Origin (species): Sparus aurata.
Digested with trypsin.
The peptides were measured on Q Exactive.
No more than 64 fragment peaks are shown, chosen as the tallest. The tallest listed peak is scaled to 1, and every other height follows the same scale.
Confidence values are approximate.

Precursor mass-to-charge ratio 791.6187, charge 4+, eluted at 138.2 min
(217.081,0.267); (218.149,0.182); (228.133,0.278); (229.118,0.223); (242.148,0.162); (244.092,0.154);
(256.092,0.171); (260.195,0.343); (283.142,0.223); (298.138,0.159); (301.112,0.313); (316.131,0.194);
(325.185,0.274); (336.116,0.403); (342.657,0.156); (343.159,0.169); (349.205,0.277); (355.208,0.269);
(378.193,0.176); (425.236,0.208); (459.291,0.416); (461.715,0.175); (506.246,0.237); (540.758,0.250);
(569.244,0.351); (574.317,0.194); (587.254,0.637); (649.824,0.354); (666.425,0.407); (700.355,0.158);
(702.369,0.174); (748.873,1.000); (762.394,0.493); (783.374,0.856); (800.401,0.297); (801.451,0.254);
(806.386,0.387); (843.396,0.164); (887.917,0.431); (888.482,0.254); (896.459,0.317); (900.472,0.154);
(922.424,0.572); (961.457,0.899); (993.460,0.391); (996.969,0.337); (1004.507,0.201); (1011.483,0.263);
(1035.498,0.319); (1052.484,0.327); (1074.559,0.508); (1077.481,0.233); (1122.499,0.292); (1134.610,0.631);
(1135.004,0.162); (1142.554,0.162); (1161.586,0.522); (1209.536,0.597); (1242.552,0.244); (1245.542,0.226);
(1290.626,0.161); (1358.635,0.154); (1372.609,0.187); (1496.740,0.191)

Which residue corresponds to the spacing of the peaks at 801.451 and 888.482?
Subtraction gives 87.031, which matches the residue mass of serine (S) (87.032).

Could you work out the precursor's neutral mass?
The neutral mass is 3162.446 Da, from (m/z − 1.00728) × 4.

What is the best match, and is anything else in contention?
#1 YQHSAPVLDC(cam)AFYDPTHSWSGGLDAQLK: confident, 99%

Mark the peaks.
y2	260.20
y4	459.29
y5	574.32
y8	801.45
y9	888.48
y10	1074.56
y11	1161.59
y12²⁺	649.82
y13²⁺	700.36
y14	1496.74
y14²⁺	748.87
y15²⁺	806.39
y16²⁺	887.92
y17²⁺	961.46
y18²⁺	996.97
b5	587.25
b6²⁺	342.66
b7	783.37
b8	896.46
b9	1011.48
b9²⁺	506.25
b11	1242.55
b5-H2O	569.24
b12-NH3	1372.61
int GGL	228.13
int LD	229.12
int QL	242.15
int GGLD	343.16
int PVLD	425.24
Probably co-isolated: DGQPLNM(ox)ILDDGGDLTNMVHAK (3+), giving y2 218.15, b3 301.11, y3 355.21, y7 800.40, y11 1142.55